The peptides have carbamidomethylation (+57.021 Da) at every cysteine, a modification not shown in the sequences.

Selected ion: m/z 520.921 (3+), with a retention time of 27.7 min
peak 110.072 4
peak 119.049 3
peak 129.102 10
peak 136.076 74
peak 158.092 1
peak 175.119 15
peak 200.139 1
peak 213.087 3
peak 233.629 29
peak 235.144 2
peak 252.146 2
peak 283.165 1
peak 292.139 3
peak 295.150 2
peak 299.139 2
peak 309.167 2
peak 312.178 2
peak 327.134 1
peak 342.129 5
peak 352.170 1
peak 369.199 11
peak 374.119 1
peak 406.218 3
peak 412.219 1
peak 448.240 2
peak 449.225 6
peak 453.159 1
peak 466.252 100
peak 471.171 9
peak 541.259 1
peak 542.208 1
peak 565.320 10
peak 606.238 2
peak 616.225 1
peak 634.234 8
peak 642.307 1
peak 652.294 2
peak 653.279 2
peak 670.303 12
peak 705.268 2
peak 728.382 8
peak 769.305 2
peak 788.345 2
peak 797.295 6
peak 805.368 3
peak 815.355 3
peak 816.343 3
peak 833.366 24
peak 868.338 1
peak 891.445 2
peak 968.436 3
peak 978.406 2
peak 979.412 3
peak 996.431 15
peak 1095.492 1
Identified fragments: 175.119 is y1 +R; 312.178 is y2 +H; 369.199 is y3 +G; 466.252 is y4 +P; 233.629 is y4^2; 565.320 is y5 +V; 283.165 is y5^2; 728.382 is y6 +Y; 891.445 is y7 +Y; 200.139 is b2 +KA; 412.219 is b4 +PD; 541.259 is b5 +E; 670.303 is b6 +E; 833.366 is b7 +Y; 996.431 is b8 +Y; 1095.492 is b9 +V; 158.092 is y1-NH3; 295.150 is y2-NH3; 352.170 is y3-NH3; 448.240 is y4-H2O; 449.225 is y4-NH3; 652.294 is b6-H2O; 653.279 is b6-NH3; 815.355 is b7-H2O; 816.343 is b7-NH3; 979.412 is b8-NH3; 642.307 is a6; 805.368 is a7; 968.436 is a8; 213.087 is int. PD; 292.139 is int. PGH; 299.139 is int. YY-CO; 327.134 is int. YY; 342.129 is int. PDE; 374.119 is int. DEE; 471.171 is int. PDEE; 634.234 is int. PDEEY; 797.295 is int. PDEEYY; 110.072 is Imm-H; 136.076 is Imm-Y
Peptide call: KAPDEEYYVPGHR
Estimated confidence: 0.99
Alternative assignments: none
Elemental formula: C70H101N19O22
Calculated mass: 1559.7369 Da
Explained intensity: 91%
Species: Moorella thermoacetica
Residues the ladder does not order: K1-A2, P3-D4

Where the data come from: Sampled organism(s): Moorella thermoacetica ATCC 39073. Sample conditions: strain: ATCC 39073; material: spores; treatment: sporulation at 55 °C; medium: meat liver agar; extract: total spore protein extract. Enzyme used for proteolysis: trypsin. Spectra from Exactive Plus, fragmentation method HCD.